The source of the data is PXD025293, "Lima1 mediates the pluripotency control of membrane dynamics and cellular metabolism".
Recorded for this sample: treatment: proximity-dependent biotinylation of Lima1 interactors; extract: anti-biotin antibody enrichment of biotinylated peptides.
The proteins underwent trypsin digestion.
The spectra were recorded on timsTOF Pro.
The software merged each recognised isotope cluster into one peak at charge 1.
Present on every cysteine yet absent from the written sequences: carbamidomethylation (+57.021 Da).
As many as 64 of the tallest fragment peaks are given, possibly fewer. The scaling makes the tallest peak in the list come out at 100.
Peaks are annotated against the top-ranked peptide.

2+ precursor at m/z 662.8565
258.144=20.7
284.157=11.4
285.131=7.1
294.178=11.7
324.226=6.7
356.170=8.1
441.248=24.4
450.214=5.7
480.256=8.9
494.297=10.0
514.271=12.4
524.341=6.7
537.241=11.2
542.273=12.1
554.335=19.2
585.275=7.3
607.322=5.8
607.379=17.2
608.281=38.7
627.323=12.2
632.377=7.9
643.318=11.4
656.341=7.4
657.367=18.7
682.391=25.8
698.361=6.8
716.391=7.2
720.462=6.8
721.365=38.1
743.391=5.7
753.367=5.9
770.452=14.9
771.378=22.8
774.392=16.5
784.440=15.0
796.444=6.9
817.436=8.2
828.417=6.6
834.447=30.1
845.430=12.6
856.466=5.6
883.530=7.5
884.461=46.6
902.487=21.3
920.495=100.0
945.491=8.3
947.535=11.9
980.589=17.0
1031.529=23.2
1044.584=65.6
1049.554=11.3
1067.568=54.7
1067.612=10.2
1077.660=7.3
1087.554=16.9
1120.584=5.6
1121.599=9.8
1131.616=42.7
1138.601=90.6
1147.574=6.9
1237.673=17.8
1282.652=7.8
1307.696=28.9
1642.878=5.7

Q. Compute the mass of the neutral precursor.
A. The value is 1323.698 Da, the product of (m/z − 1.00728) and 2.

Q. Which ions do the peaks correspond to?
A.
y2	294.178
y3	441.248
y4	554.335
y5	682.391
y7	920.495
y8	1067.568
y9	1138.601
y10	1237.673
b3	258.144
b5	542.273
b6	643.318
b7	771.378
b8	884.461
b9	1031.529
y7-H2O	902.487
y8-H2O	1049.554
y9-H2O	1120.584
b7-H2O	753.367
a8	856.466
internal FH	285.131
internal AFH	356.170
internal HTQL	480.256

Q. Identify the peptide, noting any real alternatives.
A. SVAFHTQLFFK
How sure: secure, 99%